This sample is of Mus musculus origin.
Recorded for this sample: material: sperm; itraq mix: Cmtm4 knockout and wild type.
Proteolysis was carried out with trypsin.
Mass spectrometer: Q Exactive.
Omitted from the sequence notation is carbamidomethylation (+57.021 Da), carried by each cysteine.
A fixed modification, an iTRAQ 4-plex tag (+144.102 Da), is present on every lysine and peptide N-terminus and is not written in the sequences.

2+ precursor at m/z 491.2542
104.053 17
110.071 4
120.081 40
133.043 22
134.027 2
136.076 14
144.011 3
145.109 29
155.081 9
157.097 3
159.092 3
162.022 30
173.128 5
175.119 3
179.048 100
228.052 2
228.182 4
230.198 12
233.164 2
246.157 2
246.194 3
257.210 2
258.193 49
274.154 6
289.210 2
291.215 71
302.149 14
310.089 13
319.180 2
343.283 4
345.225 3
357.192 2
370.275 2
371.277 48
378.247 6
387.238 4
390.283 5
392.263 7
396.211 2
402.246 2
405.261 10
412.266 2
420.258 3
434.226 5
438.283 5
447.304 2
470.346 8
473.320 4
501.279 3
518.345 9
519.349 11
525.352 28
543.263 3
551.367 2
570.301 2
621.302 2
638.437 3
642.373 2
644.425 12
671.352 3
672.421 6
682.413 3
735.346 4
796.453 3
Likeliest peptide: IIPGFMC (95%)
Calculated monoisotopic mass: 980.4945 Da | Precursor mass error: -0.7 ppm | Backbone bonds with an ion: 5 of 6 | From protein: Peptidyl-prolyl cis-trans isomerase A (Ppia, P17742) | Position in protein: 56-62 | Taxon: Mus musculus | Neutral mass: 980.494 Da | Peptide ends: one end was not made by the enzyme
Assignments: y1 at 179.048; y2 at 310.089; b1 at 258.193; b2 at 371.277; b4 at 525.352; b5 at 672.421; a1 at 230.198; a2 at 343.283; a5 at 644.425; int PG at 155.081; int PGF at 302.149; imm. M at 104.053; imm. F at 120.081; imm. C(cam) at 133.043; intact tag at 145.109